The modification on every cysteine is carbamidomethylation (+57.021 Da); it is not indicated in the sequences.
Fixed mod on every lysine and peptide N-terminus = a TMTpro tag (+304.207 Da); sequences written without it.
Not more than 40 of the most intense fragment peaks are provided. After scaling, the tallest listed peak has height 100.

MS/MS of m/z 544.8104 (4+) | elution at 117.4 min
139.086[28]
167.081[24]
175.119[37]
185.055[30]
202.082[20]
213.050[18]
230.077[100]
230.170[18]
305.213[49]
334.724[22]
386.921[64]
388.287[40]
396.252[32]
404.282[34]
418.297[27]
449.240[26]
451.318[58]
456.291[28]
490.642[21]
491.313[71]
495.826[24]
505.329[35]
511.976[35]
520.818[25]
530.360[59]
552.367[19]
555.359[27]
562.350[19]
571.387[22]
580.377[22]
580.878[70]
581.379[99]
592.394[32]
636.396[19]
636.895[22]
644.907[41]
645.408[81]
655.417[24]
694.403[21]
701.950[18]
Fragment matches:
y(1)	451.318
y(3)	694.403
b(1)	404.282
b(2)	491.313
y(2)-NH3	562.350
cleaved tag	305.213
What it could be: {"VSPKS[Phospho]PPTDQK": "80%", "VSPKSPPT[Phospho]DQK": "10%"}
Precursor neutral mass: 2175.212 Da

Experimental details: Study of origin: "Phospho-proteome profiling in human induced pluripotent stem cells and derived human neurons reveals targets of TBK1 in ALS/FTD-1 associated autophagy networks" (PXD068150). Biological source: Homo sapiens. enzyme=trypsin. Acquired with HCD fragmentation.